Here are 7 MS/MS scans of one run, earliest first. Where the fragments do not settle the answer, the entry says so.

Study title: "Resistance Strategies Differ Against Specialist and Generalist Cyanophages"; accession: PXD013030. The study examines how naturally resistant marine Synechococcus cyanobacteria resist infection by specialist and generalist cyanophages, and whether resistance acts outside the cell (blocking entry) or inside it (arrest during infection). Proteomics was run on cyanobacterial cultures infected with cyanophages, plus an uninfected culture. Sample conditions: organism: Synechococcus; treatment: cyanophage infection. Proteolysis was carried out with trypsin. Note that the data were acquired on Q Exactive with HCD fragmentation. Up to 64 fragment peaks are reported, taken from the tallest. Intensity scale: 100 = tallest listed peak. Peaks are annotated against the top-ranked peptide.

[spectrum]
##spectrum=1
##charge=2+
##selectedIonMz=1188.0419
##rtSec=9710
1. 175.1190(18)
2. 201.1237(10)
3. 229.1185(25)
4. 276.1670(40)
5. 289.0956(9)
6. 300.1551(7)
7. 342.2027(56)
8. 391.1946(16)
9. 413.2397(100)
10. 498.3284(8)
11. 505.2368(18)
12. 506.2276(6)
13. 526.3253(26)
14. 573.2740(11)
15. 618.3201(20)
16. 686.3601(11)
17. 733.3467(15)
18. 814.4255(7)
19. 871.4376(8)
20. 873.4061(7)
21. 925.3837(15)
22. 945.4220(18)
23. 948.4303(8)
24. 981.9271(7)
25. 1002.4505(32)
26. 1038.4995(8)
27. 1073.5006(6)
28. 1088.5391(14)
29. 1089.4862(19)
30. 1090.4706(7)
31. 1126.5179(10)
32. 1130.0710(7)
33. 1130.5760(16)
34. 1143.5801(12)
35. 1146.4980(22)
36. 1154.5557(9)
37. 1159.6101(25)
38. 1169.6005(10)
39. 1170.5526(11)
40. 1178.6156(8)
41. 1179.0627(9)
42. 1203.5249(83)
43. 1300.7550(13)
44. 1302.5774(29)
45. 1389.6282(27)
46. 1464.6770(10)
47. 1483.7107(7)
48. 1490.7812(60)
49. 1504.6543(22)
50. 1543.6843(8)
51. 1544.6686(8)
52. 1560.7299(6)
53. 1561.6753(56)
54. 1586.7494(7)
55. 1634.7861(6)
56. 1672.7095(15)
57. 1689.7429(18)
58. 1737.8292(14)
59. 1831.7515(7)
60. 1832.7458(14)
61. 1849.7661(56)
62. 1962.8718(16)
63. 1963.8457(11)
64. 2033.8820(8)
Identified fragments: 175.1190 -> y1 | 276.1670 -> y2 | 391.1946 -> y3 | 505.2368 -> y4 | 618.3201 -> y5 | 733.3467 -> y6 | 945.4220 -> y8 | 1002.4505 -> y9 | 1089.4862 -> y10 | 1146.4980 -> y11 | 1203.5249 -> y12 | 1389.6282 -> y14 | 1504.6543 -> y15 | 1561.6753 -> y16 | 1689.7429 -> y17 | 1849.7661 -> y18 | 925.3837 -> y18^2 | 981.9271 -> y19^2 | 2033.8820 -> y20 | 229.1185 -> b2 | 342.2027 -> b3 | 413.2397 -> b4 | 526.3253 -> b5 | 686.3601 -> b6 | 871.4376 -> b8 | 1073.5006 -> b10 | 1672.7095 -> y17-NH3 | 1831.7515 -> y18-H2O | 1832.7458 -> y18-NH3 | 1154.5557 -> b11-H2O | 201.1237 -> a2 | 498.3284 -> a5 | 289.0956 -> int(C(cam)Q)
Interpretation: DLLAIC(cam)QGN(deam)SVGGSGPDDLNDTR (prob. 0.99)

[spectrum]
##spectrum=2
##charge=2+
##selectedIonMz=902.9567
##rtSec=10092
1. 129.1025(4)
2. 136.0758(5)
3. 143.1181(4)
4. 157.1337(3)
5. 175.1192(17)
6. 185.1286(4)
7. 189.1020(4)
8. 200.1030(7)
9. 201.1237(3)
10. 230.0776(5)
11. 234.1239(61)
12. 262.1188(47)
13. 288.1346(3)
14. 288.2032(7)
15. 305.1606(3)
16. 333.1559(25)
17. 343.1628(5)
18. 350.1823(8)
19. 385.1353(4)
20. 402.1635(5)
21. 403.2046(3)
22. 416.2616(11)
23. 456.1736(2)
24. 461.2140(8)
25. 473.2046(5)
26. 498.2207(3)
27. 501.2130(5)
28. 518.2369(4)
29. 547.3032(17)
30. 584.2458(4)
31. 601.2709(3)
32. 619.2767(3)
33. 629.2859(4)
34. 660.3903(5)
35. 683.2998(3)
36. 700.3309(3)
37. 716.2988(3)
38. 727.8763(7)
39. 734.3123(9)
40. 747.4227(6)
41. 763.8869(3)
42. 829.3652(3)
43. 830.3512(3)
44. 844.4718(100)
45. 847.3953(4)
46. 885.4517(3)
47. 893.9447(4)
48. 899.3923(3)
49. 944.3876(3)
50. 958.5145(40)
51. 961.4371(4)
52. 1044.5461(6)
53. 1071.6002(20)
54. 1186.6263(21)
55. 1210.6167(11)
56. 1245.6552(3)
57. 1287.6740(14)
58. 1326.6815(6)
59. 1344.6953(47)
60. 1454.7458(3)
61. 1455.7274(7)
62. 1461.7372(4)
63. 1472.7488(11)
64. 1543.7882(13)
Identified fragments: 175.1192 -> y1 | 288.2032 -> y2 | 416.2616 -> y3 | 547.3032 -> y4 | 660.3903 -> y5 | 747.4227 -> y6 | 844.4718 -> y7 | 958.5145 -> y8 | 1071.6002 -> y9 | 1186.6263 -> y10 | 1287.6740 -> y11 | 1344.6953 -> y12 | 1472.7488 -> y13 | 1543.7882 -> y14 | 262.1188 -> b2 | 333.1559 -> b3 | 461.2140 -> b4 | 518.2369 -> b5 | 734.3123 -> b7 | 847.3953 -> b8 | 961.4371 -> b9 | 1326.6815 -> y12-H2O | 1454.7458 -> y13-H2O | 1455.7274 -> y13-NH3 | 727.8763 -> y13-H2O^2 | 763.8869 -> y14-NH3^2 | 501.2130 -> b5-NH3 | 601.2709 -> b6-H2O | 716.2988 -> b7-H2O | 234.1239 -> a2 | 305.1606 -> a3 | 893.9447 -> precursor-H2O^2 | 200.1030 -> int(AQ) | 201.1237 -> int(SL) | 343.1628 -> int(DLN) | 402.1635 -> int(QGTD)
Interpretation: (cam)-GFAQGTDLNPSLMQIR (prob. 0.65)

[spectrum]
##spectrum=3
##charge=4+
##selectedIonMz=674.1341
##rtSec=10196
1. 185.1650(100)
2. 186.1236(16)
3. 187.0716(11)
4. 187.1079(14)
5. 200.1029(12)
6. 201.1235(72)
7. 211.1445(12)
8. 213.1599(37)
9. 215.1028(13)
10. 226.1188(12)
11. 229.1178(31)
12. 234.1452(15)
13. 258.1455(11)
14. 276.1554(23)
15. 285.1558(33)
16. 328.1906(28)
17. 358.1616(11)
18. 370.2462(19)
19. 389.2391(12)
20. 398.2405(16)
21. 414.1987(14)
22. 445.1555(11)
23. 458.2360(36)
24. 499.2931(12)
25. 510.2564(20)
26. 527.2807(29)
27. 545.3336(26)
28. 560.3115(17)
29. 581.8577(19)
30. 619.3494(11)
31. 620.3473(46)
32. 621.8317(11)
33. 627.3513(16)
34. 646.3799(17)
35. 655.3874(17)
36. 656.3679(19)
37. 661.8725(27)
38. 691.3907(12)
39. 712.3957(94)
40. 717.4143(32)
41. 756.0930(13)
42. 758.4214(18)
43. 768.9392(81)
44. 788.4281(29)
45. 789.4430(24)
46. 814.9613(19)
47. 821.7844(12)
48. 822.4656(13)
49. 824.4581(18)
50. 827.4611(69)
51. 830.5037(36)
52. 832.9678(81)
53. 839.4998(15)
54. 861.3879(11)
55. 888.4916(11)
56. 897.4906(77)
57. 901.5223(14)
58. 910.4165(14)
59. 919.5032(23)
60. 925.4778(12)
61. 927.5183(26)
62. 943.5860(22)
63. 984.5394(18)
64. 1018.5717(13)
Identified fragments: 234.1452 -> y2 | 545.3336 -> y5 | 646.3799 -> y6 | 717.4143 -> y7 | 830.5037 -> y8 | 943.5860 -> y9 | 758.4214 -> y14^2 | 814.9613 -> y15^2 | 927.5183 -> y17^2 | 984.5394 -> y18^2 | 789.4430 -> y21^3 | 213.1599 -> b2 | 328.1906 -> b3 | 822.4656 -> b7-H2O | 185.1650 -> a2 | 445.1555 -> int(AEED)
Interpretation: VIDVLK(cm)NPQLAEEDKILATPTLSK (prob. 0.70)

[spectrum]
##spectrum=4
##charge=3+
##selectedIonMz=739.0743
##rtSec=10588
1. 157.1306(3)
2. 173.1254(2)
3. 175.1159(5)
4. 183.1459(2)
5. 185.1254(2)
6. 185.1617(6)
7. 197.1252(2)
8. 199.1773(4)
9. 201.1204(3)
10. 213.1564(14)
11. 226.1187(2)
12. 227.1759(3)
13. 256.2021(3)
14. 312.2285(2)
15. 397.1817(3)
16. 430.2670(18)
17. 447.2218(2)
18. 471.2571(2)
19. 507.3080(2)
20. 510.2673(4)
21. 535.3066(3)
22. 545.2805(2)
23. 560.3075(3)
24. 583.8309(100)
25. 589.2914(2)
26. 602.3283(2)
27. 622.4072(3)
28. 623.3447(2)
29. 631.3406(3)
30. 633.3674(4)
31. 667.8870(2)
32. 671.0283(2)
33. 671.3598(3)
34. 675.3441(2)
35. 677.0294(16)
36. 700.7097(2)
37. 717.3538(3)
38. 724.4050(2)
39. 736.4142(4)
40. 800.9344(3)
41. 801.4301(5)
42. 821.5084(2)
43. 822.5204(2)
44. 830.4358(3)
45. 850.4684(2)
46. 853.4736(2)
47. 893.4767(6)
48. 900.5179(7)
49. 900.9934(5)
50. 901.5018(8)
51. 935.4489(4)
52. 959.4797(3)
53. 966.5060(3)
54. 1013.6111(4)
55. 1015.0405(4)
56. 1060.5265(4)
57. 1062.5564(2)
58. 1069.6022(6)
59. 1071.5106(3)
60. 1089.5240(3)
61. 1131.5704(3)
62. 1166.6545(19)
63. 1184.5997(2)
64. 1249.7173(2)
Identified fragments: 430.2670 -> y4 | 900.5179 -> y8 | 1013.6111 -> y9 | 507.3080 -> y9^2 | 853.4736 -> y15^2 | 397.1817 -> b4 | 510.2673 -> b5 | 623.3447 -> b6 | 724.4050 -> b7 | 1089.5240 -> b10 | 893.4767 -> b16^2 | 901.5018 -> y16-NH3^2 | 1071.5106 -> b10-H2O | 1184.5997 -> b11-H2O | 471.2571 -> int(GK(cam)LD)
Interpretation: TSAHLLTYDSILGK(cam)LDPSVK (prob. 0.30) / TSAHLLTYDSILGKLD(cam)PSVK (prob. 0.10)
The fragments leave the site open.

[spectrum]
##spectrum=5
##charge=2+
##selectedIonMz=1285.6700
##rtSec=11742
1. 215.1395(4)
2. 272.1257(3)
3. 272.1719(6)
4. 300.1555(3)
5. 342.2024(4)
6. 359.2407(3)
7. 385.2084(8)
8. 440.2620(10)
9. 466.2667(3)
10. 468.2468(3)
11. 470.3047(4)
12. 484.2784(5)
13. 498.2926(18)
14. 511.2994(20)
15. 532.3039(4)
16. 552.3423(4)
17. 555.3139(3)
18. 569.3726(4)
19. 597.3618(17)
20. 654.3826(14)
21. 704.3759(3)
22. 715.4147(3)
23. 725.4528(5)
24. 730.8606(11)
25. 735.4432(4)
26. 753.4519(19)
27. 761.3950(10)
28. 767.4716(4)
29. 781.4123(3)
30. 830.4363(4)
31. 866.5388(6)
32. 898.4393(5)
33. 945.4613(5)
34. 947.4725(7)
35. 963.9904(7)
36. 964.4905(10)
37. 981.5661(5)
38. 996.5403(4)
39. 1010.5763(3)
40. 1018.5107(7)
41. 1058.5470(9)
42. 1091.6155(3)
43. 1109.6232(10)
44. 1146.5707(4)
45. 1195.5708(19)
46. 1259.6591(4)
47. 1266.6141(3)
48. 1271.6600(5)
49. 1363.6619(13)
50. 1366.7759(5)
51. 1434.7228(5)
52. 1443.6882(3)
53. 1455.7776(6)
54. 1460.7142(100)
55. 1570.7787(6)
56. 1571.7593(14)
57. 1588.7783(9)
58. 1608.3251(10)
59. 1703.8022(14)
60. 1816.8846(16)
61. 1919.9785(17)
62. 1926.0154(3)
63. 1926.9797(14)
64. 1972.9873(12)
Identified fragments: 272.1719 -> y2 | 440.2620 -> y4 | 511.2994 -> y5 | 898.4393 -> y9 | 1195.5708 -> y12 | 1266.6141 -> y13 | 1363.6619 -> y14 | 1460.7142 -> y15 | 730.8606 -> y15^2 | 1588.7783 -> y16 | 1703.8022 -> y17 | 1816.8846 -> y18 | 1972.9873 -> y20 | 272.1257 -> b3 | 385.2084 -> b4 | 498.2926 -> b5 | 597.3618 -> b6 | 654.3826 -> b7 | 753.4519 -> b8 | 866.5388 -> b9 | 981.5661 -> b10 | 1109.6232 -> b11 | 1443.6882 -> y15-NH3 | 1571.7593 -> y16-NH3 | 735.4432 -> b8-H2O | 1091.6155 -> b11-H2O | 1926.0154 -> b20-H2O | 1926.9797 -> b20-NH3 | 725.4528 -> a8 | 342.2024 -> int(DLL)
Interpretation: GVDLLVGVLDQPPAPAESNADAPAPR via the M+1 peak (prob. 0.99)

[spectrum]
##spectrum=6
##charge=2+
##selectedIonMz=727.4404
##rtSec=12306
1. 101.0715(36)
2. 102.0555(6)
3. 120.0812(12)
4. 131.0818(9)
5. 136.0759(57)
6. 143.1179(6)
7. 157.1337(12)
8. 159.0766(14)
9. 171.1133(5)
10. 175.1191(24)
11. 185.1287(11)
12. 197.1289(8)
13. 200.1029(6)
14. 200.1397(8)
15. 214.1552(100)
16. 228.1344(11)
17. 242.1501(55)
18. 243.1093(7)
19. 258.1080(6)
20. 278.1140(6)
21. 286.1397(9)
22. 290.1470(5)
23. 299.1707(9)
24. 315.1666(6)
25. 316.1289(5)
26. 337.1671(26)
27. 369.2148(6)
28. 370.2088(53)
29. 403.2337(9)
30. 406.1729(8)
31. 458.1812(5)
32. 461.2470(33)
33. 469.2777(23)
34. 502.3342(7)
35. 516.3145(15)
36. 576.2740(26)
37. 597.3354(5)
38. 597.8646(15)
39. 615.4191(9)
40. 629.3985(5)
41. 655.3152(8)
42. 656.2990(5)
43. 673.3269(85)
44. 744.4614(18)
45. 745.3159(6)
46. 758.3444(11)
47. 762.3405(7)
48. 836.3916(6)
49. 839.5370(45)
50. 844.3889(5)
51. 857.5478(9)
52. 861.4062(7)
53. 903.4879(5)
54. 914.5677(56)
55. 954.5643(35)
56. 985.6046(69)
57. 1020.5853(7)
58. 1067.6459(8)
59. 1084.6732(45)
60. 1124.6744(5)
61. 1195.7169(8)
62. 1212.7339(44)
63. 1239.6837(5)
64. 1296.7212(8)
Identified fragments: 175.1191 -> y1 | 502.3342 -> y4 | 615.4191 -> y5 | 744.4614 -> y6 | 857.5478 -> y7 | 914.5677 -> y8 | 985.6046 -> y9 | 1084.6732 -> y10 | 1212.7339 -> y11 | 242.1501 -> b2 | 370.2088 -> b3 | 469.2777 -> b4 | 597.3354 -> b6 | 839.5370 -> y7-H2O | 1067.6459 -> y10-NH3 | 597.8646 -> y11-H2O^2 | 101.0715 -> a1 | 214.1552 -> a2 | 143.1179 -> int(VA-CO) | 171.1133 -> int(VA) | 200.1397 -> int(QV-CO) | 228.1344 -> int(QV) | 299.1707 -> int(QVA) | 102.0555 -> Imm-E
Interpretation: (cam)-ALQVAGLEITLIR (prob. 0.70)

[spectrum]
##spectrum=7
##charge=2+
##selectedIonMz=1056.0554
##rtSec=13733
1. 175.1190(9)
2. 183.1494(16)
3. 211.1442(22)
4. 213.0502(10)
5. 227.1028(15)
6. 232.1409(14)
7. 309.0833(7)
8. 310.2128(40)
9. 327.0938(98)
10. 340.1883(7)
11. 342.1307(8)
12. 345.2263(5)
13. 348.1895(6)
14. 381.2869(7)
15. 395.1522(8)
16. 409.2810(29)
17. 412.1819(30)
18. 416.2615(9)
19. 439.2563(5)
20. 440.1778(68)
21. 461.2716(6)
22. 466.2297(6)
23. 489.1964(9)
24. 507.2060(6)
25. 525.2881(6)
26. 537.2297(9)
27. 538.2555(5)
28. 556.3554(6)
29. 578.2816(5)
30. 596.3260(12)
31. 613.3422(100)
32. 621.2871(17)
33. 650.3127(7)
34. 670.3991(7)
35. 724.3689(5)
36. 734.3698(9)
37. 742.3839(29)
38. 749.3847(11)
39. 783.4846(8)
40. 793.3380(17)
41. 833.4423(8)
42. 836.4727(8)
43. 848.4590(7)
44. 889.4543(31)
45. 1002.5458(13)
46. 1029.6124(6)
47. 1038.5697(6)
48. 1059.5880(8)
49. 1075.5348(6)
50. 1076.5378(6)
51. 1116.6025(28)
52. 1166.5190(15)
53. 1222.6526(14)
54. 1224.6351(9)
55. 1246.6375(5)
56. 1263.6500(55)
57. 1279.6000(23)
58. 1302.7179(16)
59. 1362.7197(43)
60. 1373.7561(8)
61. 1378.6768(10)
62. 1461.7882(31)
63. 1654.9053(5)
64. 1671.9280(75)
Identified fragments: 175.1190 -> y1 | 232.1409 -> y2 | 345.2263 -> y3 | 613.3422 -> y6 | 742.3839 -> y7 | 889.4543 -> y8 | 1002.5458 -> y9 | 1263.6500 -> y11 | 1362.7197 -> y12 | 1461.7882 -> y13 | 1671.9280 -> y15 | 836.4727 -> y15^2 | 213.0502 -> b2 | 327.0938 -> b3 | 440.1778 -> b4 | 537.2297 -> b5 | 650.3127 -> b6 | 749.3847 -> b7 | 848.4590 -> b8 | 1222.6526 -> b11 | 724.3689 -> y7-H2O | 1246.6375 -> y11-NH3 | 1654.9053 -> y15-NH3 | 309.0833 -> b3-H2O | 412.1819 -> a4 | 183.1494 -> int(IP-CO) | 211.1442 -> int(IP) | 227.1028 -> int(EP) | 310.2128 -> int(PIV) | 409.2810 -> int(PIVV)
Interpretation: DN(-nh3)NIPIVVFNLFEPGNIGR (prob. 0.55) / DNN(-nh3)IPIVVFNLFEPGNIGR (prob. 0.20)
The fragments leave the site open.